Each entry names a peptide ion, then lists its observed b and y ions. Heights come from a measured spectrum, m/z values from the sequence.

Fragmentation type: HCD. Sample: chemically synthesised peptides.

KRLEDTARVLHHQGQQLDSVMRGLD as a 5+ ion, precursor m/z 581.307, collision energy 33
134.045|28 y1
247.129|3 y2
460.251|13 y4
485.775|4 b8 2+
486.276|7 b12 3+
528.962|23 b13 3+
547.969|21 b14 3+
590.655|81 b15 3+
591.292|100 y5
591.851|6 b10 2+
633.342|97 b16 3+
642.357|16 b5
660.381|43 b11 2+
671.036|12 b17 3+
690.360|19 y6
709.379|34 b18 3+
728.910|27 b12 2+
738.389|8 b19 3+
777.392|48 y7
792.940|9 b13 2+
821.450|4 b14 2+
885.480|10 b15 2+
892.419|33 y8

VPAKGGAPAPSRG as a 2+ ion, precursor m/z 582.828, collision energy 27
197.128|12 b2
268.166|10 b3
396.261|16 b4
416.225|5 y4
449.249|29 y10 2+
453.282|7 b5
484.767|11 y11 2+
510.303|2 b6
533.294|100 y12 2+
545.312|4 b12 2+
581.341|19 b7
584.315|32 y6
655.352|4 y7
712.374|13 y8
749.430|4 b9
769.395|56 y9
897.490|10 y10
968.527|18 y11
1065.580|2 y12

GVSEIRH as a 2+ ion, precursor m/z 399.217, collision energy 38
156.077|42 y1
157.097|21 b2
312.178|12 y2
321.172|14 y5 2+
425.262|49 y3
554.305|19 y4
641.337|100 y5

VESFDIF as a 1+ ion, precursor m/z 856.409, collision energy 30
166.086|16 y1
229.118|100 b2
279.170|15 y2
316.150|46 b3
463.219|18 b4
578.246|63 b5

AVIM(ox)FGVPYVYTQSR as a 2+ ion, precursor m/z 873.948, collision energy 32
171.113|5 b2
175.119|2 y1
284.197|11 b3
390.210|1 y3
431.232|9 b4
491.257|5 y4
507.256|2 y8 2+
578.301|2 b5
635.322|6 b6
654.321|8 y5
734.391|3 b7
753.389|5 y6
916.452|2 y7
1013.505|100 y8
1112.573|6 y9
1169.595|21 y10
1316.663|16 y11
1463.699|2 y12

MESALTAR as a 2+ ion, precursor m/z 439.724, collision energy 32
175.119|9 y1
246.156|4 y2
261.090|21 b2
347.204|13 y3
348.122|4 b3
460.288|16 y4
531.325|14 y5
618.357|100 y6
747.400|36 y7

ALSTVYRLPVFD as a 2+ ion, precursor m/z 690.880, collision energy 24
134.045|2 y1
185.128|34 b2
272.160|13 b3
281.113|100 y2
373.208|6 b4
380.182|1 y3
452.766|3 b8 2+
472.277|18 b5
477.234|56 y4
501.293|11 b9 2+
504.779|1 y8 2+
550.827|15 b10 2+
590.318|21 y5
598.819|15 y10 2+
624.361|28 b11 2+
635.340|3 b6
655.361|2 y11 2+
746.420|17 y6
791.441|17 b7
904.525|45 b8
909.483|75 y7
1008.551|17 y8
1100.646|58 b10
1109.599|13 y9
1196.631|31 y10
1247.715|1 b11

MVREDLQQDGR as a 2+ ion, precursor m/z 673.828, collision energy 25
232.140|100 y2
631.287|25 b5
716.369|25 y6
1115.515|75 b9
1116.539|50 y9

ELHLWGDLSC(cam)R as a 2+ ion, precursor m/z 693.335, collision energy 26
175.119|4 y1
380.193|62 b3
422.182|6 y3
493.277|37 b4
535.266|18 y4
572.272|89 y9 2+
628.814|10 y10 2+
650.293|7 y5
679.356|14 b5
707.314|58 y6
736.378|1 b6
851.405|6 b7
893.393|100 y7
964.489|3 b8
1006.477|53 y8
1143.536|5 y9

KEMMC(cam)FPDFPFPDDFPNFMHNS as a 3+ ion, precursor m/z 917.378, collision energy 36
106.050|3 y1
220.093|12 y2
258.145|6 b2
340.632|2 b5 2+
357.152|85 y3
389.185|14 b3
423.682|11 y7 2+
462.692|2 b7 2+
488.192|25 y4
497.216|3 y8 2+
520.226|18 b4
593.740|6 b9 2+
635.261|16 y5
642.267|5 b10 2+
660.769|37 y11 2+
680.256|24 b5
734.304|6 y12 2+
749.304|14 y6
782.830|2 y13 2+
827.325|61 b6
846.356|100 y7
924.378|6 b7
993.425|30 y8
1039.405|55 b8
1108.452|15 y9
1186.473|58 b9
1223.479|9 y10
1283.526|2 b10
1320.531|40 y11
1430.594|4 b11

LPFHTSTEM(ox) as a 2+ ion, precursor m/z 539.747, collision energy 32
166.053|100 y1
211.144|6 b2
295.096|7 y2
396.144|4 y3
495.271|9 b4
584.223|3 y5
596.319|8 b5
683.351|3 b6
721.282|5 y6
784.399|5 b7
868.351|8 y7
913.441|14 b8
965.403|16 y8